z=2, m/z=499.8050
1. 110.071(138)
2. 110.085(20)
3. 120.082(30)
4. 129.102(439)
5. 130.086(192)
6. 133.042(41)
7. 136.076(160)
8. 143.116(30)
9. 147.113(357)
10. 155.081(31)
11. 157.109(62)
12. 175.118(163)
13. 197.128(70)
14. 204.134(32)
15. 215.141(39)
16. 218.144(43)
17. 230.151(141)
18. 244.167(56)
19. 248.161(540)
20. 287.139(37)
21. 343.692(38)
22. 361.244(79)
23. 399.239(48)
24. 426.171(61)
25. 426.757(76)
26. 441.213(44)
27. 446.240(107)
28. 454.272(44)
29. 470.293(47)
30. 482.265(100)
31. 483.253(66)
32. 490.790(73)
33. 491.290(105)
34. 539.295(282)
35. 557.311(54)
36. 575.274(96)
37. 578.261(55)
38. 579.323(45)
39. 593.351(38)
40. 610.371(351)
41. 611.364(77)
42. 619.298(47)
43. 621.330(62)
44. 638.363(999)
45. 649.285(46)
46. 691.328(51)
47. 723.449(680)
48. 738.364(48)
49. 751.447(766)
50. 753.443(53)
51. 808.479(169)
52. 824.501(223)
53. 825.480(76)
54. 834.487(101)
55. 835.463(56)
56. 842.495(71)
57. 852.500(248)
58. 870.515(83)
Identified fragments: y(1) +K 147.113, y(2) +T 248.161, y(3) +I 361.244, y(8) 842.495, b(4) 482.265, b(5) +G 539.295, b(6) +V 638.363, b(7) +I 751.447, b(8) +T 852.500, b(8)(2+) 426.757, y(1)-H2O 129.102, y(1)-NH3 130.086, y(2)-H2O 230.151, y(8)-H2O 824.501, y(8)-NH3 825.480, b(6)-NH3 621.330, b(8)-H2O 834.487, b(8)-NH3 835.463, a(6) 610.371, a(7) 723.449, p-H2O(2+) 490.790, p-NH3(2+) 491.290, internal PV 197.128, internal IT 215.141
Top hit: RPVEGVITK
Confidence: secure
Calculated monoisotopic mass: 997.5920 Da
Precursor error: +3.4 ppm
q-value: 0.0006
Neutral mass: 997.595 Da

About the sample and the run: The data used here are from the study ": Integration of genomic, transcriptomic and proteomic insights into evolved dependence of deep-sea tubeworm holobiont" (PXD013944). Recorded for this sample: organism: Paraescarpia echinospica with endosymbiont; material: trophosome; setting: deep-sea cold seep. Peptides were produced with trypsin as the protease. Note that the instrument was LTQ Orbitrap.